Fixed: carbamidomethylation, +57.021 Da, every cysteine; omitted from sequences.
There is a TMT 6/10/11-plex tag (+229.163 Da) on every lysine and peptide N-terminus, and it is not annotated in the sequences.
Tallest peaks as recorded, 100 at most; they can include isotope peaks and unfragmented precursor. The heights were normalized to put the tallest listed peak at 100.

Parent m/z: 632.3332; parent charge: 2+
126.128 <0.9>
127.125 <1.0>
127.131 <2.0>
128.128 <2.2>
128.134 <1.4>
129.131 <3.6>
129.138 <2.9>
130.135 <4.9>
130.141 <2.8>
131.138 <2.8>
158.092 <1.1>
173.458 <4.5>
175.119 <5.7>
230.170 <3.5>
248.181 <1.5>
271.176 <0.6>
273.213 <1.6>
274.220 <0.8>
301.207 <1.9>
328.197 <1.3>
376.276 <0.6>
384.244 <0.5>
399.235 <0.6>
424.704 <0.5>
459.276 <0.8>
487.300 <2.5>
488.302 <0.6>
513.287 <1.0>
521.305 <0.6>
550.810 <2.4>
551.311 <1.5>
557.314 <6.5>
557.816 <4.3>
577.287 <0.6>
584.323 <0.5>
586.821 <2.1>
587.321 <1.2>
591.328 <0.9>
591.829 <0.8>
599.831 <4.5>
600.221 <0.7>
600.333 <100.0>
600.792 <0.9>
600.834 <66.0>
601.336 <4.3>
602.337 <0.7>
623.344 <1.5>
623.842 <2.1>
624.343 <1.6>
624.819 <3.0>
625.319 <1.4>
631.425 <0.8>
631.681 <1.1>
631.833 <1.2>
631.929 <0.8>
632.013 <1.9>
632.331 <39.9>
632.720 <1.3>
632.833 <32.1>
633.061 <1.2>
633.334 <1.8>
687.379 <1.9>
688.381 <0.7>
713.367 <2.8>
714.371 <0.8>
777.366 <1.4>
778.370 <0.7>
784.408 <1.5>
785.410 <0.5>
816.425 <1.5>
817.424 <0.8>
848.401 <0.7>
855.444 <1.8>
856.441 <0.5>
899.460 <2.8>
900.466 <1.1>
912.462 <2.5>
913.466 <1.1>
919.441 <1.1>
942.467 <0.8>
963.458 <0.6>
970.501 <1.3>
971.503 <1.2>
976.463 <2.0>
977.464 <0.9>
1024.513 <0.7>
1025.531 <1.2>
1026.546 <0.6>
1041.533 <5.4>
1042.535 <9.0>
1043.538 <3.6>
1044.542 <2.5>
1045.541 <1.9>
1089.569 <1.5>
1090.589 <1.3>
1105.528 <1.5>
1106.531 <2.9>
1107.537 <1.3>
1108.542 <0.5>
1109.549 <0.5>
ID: AM(ox)EAEAAGLR
Certainty: 90%
Other possibilities: none in contention
Formula: C49[13C]4H91N14[15N]O18S
Theoretical neutral mass: 1262.6492 Da
Bonds covered: 8 of 9
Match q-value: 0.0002
Protein: Myosin-14 (MYH14, Q7Z406)
Organism: Homo sapiens
Precursor neutral mass: 1262.652 Da
Residues the ladder does not order: A4-E5
Labelled peaks: 600.333 precursor-CH4SO²⁺; 600.834 precursor-CH4SO²⁺+i; 632.331 precursor²⁺; 632.833 precursor²⁺+i; 175.119 y1; 130.135 reporter ion; 601.336 precursor-CH4SO²⁺+2i; 129.131 reporter ion; 230.170 tag ion; 129.138 reporter ion; 131.138 reporter ion; 713.367 b5-CH4SO; 899.460 y9-CH4SO; 130.141 reporter ion; 487.300 y5; 912.462 b8-CH4SO; 128.128 reporter ion; 127.131 reporter ion; 976.463 b8; 301.207 b1; 687.379 y7; 633.334 precursor²⁺+2i; 855.444 b7-CH4SO; 273.213 a1; 816.425 y8; 784.408 b6-CH4SO; 777.366 b5; 128.134 reporter ion; 328.197 y3-NH3; 913.466 b8-CH4SO+i; 900.466 y9-CH4SO+i; 158.092 y1-NH3; 919.441 b7; 513.287 b3-CH4SO; 127.125 reporter ion; 977.464 b8+i; 126.128 reporter ion; 714.371 b5-CH4SO+i; 817.424 y8+i; 848.401 b6; 778.370 b5+i; 688.381 y7+i; 577.287 b3; 963.458 y9; 399.235 y4-NH3; 488.302 y5+i; 271.176 y2-NH3; 384.244 b2-CH4SO; 856.441 b7-CH4SO+i; 785.410 b6-CH4SO+i; 584.323 b4-CH4SO

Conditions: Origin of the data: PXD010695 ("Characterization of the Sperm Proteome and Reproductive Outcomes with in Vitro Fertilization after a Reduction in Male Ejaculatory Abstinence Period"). This sample is of Homo sapiens origin. Protease for the digest: trypsin. MS2 spectra: HCD, acquired on Orbitrap Fusion.